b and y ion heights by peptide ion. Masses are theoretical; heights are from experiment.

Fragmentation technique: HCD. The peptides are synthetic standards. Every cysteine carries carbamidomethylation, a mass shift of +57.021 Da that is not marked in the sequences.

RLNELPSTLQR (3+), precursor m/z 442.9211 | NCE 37
(175.1190,54) <y1>
(270.1924,5) <b2>
(303.1775,6) <y2>
(351.2007,4) <y6²⁺>
(384.2354,22) <b3>
(416.2616,6) <y3>
(513.2780,100) <b4>
(517.3093,14) <y4>
(604.3413,32) <y5>
(626.3621,16) <b5>
(701.3940,53) <y6>

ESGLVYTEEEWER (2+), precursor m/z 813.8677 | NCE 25
(175.1190,4) <y1>
(217.0819,2) <b2>
(274.1034,12) <b3>
(304.1616,3) <y2>
(387.1874,24) <b4>
(486.2558,22) <b5>
(490.2408,6) <y3>
(571.2435,1) <y8²⁺>
(619.2834,6) <y4>
(620.7776,2) <y9²⁺>
(649.3192,6) <b6>
(677.3197,1) <y10²⁺>
(705.8304,1) <y11²⁺>
(748.3260,10) <y5>
(750.3668,1) <b7>
(877.3687,16) <y6>
(879.4094,1) <b8>
(978.4163,44) <y7>
(1008.4520,1) <b9>
(1137.4946,1) <b10>
(1141.4796,100) <y8>
(1240.5481,36) <y9>
(1353.6321,2) <y10>
(1410.6536,2) <y11>

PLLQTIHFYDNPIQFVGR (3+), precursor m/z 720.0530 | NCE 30
(175.1190,30) <y1>
(211.1441,66) <b2>
(232.1404,12) <y2>
(324.2282,13) <b3>
(331.2088,12) <y3>
(402.2423,24) <b7²⁺>
(408.7400,28) <y7²⁺>
(452.2867,5) <b4>
(465.7614,4) <y8²⁺>
(475.7766,17) <b8²⁺>
(478.2773,32) <y4>
(557.3082,10) <b9²⁺>
(606.3358,100) <y5>
(614.8217,17) <b10²⁺>
(671.8431,31) <b11²⁺>
(746.8702,12) <y12²⁺>
(803.4774,8) <b7>
(816.4727,39) <y7>
(917.9654,10) <y15²⁺>
(930.5156,18) <y8>
(974.5074,59) <y16²⁺>
(1045.5425,11) <y9>
(1208.6058,9) <y10>
(1228.6361,11) <b10>
(1342.6790,13) <b11>

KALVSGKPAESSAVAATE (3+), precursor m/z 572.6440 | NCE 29
(148.0604,81) <y1>
(200.1394,6) <b2>
(249.1081,100) <y2>
(313.2234,8) <b3>
(320.1452,5) <y3>
(391.1823,2) <y4>
(391.2502,1) <b8²⁺>
(412.2918,28) <b4>
(426.7687,2) <b9²⁺>
(491.2900,3) <b10²⁺>
(499.3239,8) <b5>
(534.8060,3) <b11²⁺>
(556.3453,5) <b6>
(578.3220,4) <b12²⁺>
(613.8406,45) <b13²⁺>
(663.3748,52) <b14²⁺>
(684.4403,11) <b7>
(698.8934,59) <b15²⁺>
(734.4119,34) <b16²⁺>
(784.9358,7) <b17²⁺>
(852.5302,2) <b9>
(981.5728,3) <b10>
(1068.6047,1) <b11>
(1226.6740,2) <b13>
(1325.7423,1) <b14>

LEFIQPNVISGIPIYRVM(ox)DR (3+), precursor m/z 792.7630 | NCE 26
(175.1190,4) <y1>
(243.1339,14) <b2>
(390.2024,19) <b3>
(503.2864,5) <b4>
(533.2791,1) <y8²⁺>
(631.3450,4) <b5>
(661.8479,5) <y11²⁺>
(718.3900,6) <y12²⁺>
(824.9456,3) <y14²⁺>
(873.4720,100) <y15²⁺>
(937.5013,28) <y16²⁺>
(994.0433,12) <y17²⁺>
(1067.5775,15) <y18²⁺>

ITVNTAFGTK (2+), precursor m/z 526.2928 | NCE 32
(147.1128,4) <y1>
(215.1390,100) <b2>
(248.1605,1) <y2>
(305.1819,3) <y3>
(419.2269,1) <y8²⁺>
(428.2504,4) <b4>
(452.2504,7) <y4>
(469.7507,1) <y9²⁺>
(523.2875,4) <y5>
(529.2980,1) <b5>
(600.3351,1) <b6>
(624.3351,7) <y6>
(738.3781,20) <y7>
(837.4465,25) <y8>
(938.4942,15) <y9>

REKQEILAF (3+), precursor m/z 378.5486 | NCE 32
(166.0863,100) <y1>
(237.1234,9) <y2>
(271.6559,6) <b4²⁺>
(286.1510,15) <b2>
(336.1772,11) <b5²⁺>
(392.7192,18) <b6²⁺>
(414.2459,48) <b3>
(449.2613,2) <b7²⁺>
(542.3045,19) <b4>
(671.3471,30) <b5>
(784.4312,14) <b6>

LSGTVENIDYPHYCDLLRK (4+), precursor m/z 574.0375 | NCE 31
(147.1128,19) <y1>
(201.1234,44) <b2>
(258.1448,4) <b3>
(265.1947,3) <y4²⁺>
(303.2139,4) <y2>
(359.1925,11) <b4>
(401.2097,5) <y9³⁺>
(416.2980,5) <y3>
(455.5642,7) <y10³⁺>
(458.2609,10) <b5>
(529.3820,6) <y4>
(552.7845,32) <y8²⁺>
(587.3035,5) <b6>
(601.3110,92) <y9²⁺>
(644.4090,4) <y5>
(679.3350,4) <y16³⁺>
(682.8427,46) <y10²⁺>
(701.3464,22) <b7>
(716.3457,8) <b18³⁺>
(740.3561,100) <y11²⁺>
(745.3515,4) <b13²⁺>
(796.8981,24) <y12²⁺>
(804.4396,20) <y6>
(853.9196,26) <y13²⁺>
(918.4409,26) <y14²⁺>
(967.5030,14) <y7>
(967.9751,6) <y15²⁺>
(1201.6146,13) <y9>

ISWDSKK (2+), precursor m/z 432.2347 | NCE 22
(147.1128,8) <y1>
(201.1234,50) <b2>
(275.2078,1) <y2>
(332.1767,16) <y5²⁺>
(362.2398,9) <y3>
(375.6927,25) <y6²⁺>
(387.2027,1) <b3>
(477.2667,15) <y4>
(502.2296,4) <b4>
(589.2617,1) <b5>
(663.3461,82) <y5>
(717.3566,2) <b6>
(750.3781,100) <y6>

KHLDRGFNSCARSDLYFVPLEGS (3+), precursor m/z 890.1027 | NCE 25
(106.0499,4) <y1>
(163.0713,4) <y2>
(292.1139,10) <y3>
(405.1980,3) <y4>
(502.2508,94) <y5>
(601.3192,7) <y6>
(822.8866,7) <b14²⁺>
(879.4286,4) <b15²⁺>
(960.9603,11) <b16²⁺>
(1034.4945,28) <b17²⁺>
(1084.0287,100) <b18²⁺>
(1189.0972,6) <b20²⁺>

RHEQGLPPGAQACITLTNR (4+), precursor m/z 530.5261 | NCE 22
(175.1190,3) <y1>
(289.1619,5) <y2>
(302.6743,8) <y5²⁺>
(304.6486,7) <b5²⁺>
(348.5175,12) <b10³⁺>
(359.2163,5) <y6²⁺>
(361.1906,25) <b6²⁺>
(390.2096,30) <y3>
(391.2037,21) <b11³⁺>
(409.7170,11) <b7²⁺>
(414.8828,30) <b12³⁺>
(439.2317,8) <y7²⁺>
(458.2434,1) <b8²⁺>
(468.2263,6) <b13³⁺>
(474.7502,9) <y8²⁺>
(486.7541,31) <b9²⁺>
(503.2936,29) <y4>
(505.9210,2) <b14³⁺>
(522.2727,42) <b10²⁺>
(539.6036,4) <b15³⁺>
(574.2980,2) <y10²⁺>
(586.3020,41) <b11²⁺>
(604.3413,100) <y5>
(608.2899,9) <b5>
(621.8206,41) <b12²⁺>
(651.3351,8) <y12²⁺>
(699.8616,32) <y13²⁺>
(701.8359,36) <b13²⁺>
(717.4254,35) <y6>
(721.3740,62) <b6>
(758.3779,8) <b14²⁺>
(808.9017,5) <b15²⁺>
(877.4560,28) <y7>
(948.4931,16) <y8>
(1043.5381,2) <b10>

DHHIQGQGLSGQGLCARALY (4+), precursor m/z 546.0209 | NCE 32
(182.0812,40) <y1>
(253.0931,8) <b2>
(295.1652,3) <y2>
(316.1510,4) <b5²⁺>
(377.1892,10) <y6²⁺>
(377.5161,2) <b11³⁺>
(390.1520,13) <b3>
(408.6910,9) <b7²⁺>
(433.7313,2) <y7²⁺>
(437.2017,48) <b8²⁺>
(439.2094,7) <b13³⁺>
(493.7438,20) <b9²⁺>
(503.2361,12) <b4>
(522.3035,6) <y4>
(537.2598,19) <b10²⁺>
(565.7705,8) <b11²⁺>
(593.3406,34) <y5>
(629.7998,8) <b12²⁺>
(631.2947,11) <b5>
(654.8401,8) <y12²⁺>
(658.3105,30) <b13²⁺>
(688.3162,4) <b6>
(753.3712,100) <y6>
(816.3748,11) <b7>
(866.4553,8) <y7>
(873.3962,17) <b8>
(923.4767,21) <y8>
(943.9556,3) <b18²⁺>
(986.4802,9) <b9>

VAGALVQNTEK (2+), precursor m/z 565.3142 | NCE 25
(147.1128,7) <y1>
(171.1128,100) <b2>
(228.1343,50) <b3>
(276.1554,5) <y2>
(299.1714,58) <b4>
(310.1559,1) <y5²⁺>
(359.6901,2) <y6²⁺>
(377.2031,6) <y3>
(412.2554,49) <b5>
(416.2322,15) <y7²⁺>
(451.7507,4) <y8²⁺>
(480.2614,20) <y9²⁺>
(491.2460,19) <y4>
(511.3239,15) <b6>
(515.7800,24) <y10²⁺>
(619.3046,54) <y5>
(639.3824,3) <b7>
(718.3730,83) <y6>
(753.4254,1) <b8>
(831.4570,60) <y7>
(854.4730,1) <b9>
(902.4942,10) <y8>
(959.5156,93) <y9>
(983.5156,1) <b10>
(1030.5527,24) <y10>